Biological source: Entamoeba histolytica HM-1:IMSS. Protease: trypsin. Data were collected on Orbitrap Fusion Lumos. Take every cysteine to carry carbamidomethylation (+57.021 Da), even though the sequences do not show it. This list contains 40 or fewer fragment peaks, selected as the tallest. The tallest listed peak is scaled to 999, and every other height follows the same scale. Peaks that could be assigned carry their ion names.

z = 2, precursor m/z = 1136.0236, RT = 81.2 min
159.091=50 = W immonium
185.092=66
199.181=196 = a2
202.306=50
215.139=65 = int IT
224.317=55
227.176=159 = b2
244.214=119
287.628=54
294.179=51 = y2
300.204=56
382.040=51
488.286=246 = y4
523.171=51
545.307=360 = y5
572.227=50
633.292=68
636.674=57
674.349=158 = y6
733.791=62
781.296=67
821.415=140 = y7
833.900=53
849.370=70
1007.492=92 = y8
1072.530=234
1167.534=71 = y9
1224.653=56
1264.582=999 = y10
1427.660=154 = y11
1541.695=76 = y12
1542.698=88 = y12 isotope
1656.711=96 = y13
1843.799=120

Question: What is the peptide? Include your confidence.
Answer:
* LITTGEDNYPCWFEGPPFK (0.99)